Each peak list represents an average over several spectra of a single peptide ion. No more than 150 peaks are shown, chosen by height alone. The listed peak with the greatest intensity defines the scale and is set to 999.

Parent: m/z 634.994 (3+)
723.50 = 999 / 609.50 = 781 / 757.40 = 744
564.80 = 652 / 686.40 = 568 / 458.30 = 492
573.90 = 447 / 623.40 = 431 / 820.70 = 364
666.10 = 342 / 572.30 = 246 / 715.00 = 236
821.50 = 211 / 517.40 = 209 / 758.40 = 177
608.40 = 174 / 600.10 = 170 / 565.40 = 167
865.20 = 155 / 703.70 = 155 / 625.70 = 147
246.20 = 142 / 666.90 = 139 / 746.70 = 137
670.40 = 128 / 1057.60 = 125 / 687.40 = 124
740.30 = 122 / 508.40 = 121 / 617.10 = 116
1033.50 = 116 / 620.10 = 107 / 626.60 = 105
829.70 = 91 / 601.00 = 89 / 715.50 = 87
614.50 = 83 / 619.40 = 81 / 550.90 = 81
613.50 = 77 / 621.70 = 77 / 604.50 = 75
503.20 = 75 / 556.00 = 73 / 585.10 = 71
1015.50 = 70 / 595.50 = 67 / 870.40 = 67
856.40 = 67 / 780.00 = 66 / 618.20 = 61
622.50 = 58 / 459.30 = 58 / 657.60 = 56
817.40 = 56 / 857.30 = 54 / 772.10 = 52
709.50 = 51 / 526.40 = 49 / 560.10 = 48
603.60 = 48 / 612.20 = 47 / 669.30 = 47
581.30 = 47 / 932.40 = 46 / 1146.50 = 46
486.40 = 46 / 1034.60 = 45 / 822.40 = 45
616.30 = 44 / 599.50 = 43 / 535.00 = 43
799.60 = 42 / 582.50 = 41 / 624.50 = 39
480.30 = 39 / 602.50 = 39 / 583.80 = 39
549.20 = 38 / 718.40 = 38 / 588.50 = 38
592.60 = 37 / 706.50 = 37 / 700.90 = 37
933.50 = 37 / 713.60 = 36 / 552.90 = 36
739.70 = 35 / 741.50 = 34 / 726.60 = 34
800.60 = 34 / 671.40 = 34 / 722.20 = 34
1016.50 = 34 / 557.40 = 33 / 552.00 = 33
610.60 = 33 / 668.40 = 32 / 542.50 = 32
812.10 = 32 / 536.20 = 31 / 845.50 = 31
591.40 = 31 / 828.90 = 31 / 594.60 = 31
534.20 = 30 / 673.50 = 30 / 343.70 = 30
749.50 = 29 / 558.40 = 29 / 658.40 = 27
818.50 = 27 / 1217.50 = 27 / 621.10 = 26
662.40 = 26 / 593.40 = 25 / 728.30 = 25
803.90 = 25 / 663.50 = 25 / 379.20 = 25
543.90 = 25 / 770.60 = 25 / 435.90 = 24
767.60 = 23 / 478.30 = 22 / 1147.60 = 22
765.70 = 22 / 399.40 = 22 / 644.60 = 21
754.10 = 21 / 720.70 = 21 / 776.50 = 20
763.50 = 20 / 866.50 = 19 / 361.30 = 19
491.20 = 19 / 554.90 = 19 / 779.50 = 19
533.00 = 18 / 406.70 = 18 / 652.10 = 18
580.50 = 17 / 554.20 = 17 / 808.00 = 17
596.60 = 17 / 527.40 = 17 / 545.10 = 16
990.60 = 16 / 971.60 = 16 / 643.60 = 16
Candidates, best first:
  RIESAIFDTLANNPDAR [very high]
PTMs: none
Monoisotopic mass: 1901.9595 Da
Share of listed intensity explained: 54%
Backbone bonds with an ion: 9 of 16
Order not fixed by the main ion series: R1-A5, F7-D8, P14-D15, A16-R17
Identified fragments: 246.20 is y2 | 458.30 is y4 | 459.30 is y4 isotope | 508.40 is b9-H2O++ | 517.40 is b9++ | 557.40 is b5 | 564.80 is b10-H2O++ | 572.30 is y5 | 573.90 is b10++ | 608.40 is y11-H2O++ | 609.50 is b11++ | 666.10 is b12++ | 670.40 is b6 | 671.40 is b6 isotope | 686.40 is y6 | 687.40 is y6 isotope | 723.50 is b13++ | 740.30 is y7-NH3 | 757.40 is y7 | 758.40 is y7 isotope | 820.70 is b15-H2O++ | 829.70 is b15++ | 865.20 is b16++ or y16-H2O++ | 870.40 is y8 | 971.60 is y9 | 1033.50 is b9 | 1034.60 is b9 isotope

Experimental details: Sample from Schizosaccharomyces pombe. Ions fragmented via CID. Fragment m/z values are accurate only to about 0.5.